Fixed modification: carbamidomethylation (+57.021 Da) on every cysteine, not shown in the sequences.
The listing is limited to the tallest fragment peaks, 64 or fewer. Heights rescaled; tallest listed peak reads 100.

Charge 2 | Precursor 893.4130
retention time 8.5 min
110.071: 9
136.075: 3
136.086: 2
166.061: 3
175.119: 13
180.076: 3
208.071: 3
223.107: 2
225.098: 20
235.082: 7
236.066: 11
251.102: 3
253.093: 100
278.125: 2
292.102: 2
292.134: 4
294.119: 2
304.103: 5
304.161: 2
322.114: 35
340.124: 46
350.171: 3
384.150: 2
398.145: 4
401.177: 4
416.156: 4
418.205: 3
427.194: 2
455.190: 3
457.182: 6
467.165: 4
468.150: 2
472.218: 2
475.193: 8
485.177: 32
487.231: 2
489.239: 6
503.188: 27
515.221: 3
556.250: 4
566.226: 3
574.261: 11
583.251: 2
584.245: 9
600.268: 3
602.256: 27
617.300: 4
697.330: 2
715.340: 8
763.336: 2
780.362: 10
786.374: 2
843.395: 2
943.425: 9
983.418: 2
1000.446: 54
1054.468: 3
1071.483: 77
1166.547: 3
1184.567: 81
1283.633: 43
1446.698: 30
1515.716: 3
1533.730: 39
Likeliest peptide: DHSYVIAGYYQANER [near certain]
Mods: none
Molecular formula: C79H112N22O26
Calculated monoisotopic mass: 1784.8118 Da
Error: -0.2 ppm
Bond coverage: 13 of 14
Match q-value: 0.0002
Measured neutral mass: 1784.811 Da
Order not fixed by the main ion series: D1-H2
Explained peaks:
- imm H, 110.071
- imm Y, 136.075
- y1, 175.119
- int SY-28, 223.107
- a2, 225.098
- b2-18, 235.082
- int SY, 251.102
- b2, 253.093
- y2, 304.161
- b3-18, 322.114
- b3, 340.124
- int SYV, 350.171
- y3-17, 401.177
- y3, 418.205
- int YYQ, 455.190
- y7(2+), 472.218
- a4, 475.193
- b4-18, 485.177
- int HSYV, 487.231
- y4, 489.239
- b4, 503.188
- a5, 574.261
- b5-18, 584.245
- y5-17, 600.268
- b5, 602.256
- y5, 617.300
- b6-18, 697.330
- b6, 715.340
- y6-17, 763.336
- y6, 780.362
- b7, 786.374
- b8, 843.395
- y7, 943.425
- y8-17, 983.418
- y8, 1000.446
- y9, 1071.483
- y10-18, 1166.547
- y10, 1184.567
- y11, 1283.633
- y12, 1446.698
- y13-18, 1515.716
- y13, 1533.730

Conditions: Digestion was done with trypsin. Mass spectrometer: Orbitrap Fusion Lumos.